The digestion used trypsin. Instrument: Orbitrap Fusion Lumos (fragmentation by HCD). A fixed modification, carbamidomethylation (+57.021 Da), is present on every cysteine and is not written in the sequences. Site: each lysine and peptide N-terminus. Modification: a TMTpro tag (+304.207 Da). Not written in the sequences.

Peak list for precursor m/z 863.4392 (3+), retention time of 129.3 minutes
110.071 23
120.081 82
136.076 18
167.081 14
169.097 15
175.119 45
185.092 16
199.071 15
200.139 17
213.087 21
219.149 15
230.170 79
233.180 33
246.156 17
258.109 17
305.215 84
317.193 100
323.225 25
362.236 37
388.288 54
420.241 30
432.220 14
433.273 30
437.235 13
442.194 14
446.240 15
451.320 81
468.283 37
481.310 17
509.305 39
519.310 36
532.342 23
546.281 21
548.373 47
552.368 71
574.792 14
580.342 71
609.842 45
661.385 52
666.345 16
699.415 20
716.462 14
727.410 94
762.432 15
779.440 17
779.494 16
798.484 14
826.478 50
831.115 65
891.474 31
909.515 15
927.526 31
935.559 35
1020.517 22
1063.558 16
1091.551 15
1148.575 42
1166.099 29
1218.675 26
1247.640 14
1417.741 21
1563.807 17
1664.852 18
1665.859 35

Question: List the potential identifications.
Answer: GFAFVTFES[+79.9663]PADAKDAAR, 0.99

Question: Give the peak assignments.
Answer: 175.119 is y1, 246.156 is y2, 317.193 is y3, 432.220 is y4, 935.559 is y6, 468.283 is y6^2, 1218.675 is y9, 609.842 is y9^2, 362.236 is b1, 509.305 is b2, 580.342 is b3, 727.410 is b4, 826.478 is b5, 927.526 is b6, 1563.807 is y12-H3PO4, 1664.852 is y13-H3PO4, 909.515 is b6-H2O, 481.310 is a2, 699.415 is a4, 798.484 is a5, 258.109 is int ADA, 120.081 is Imm-F, 305.215 is tag ion, 1665.859 is y13-H3PO4 M+1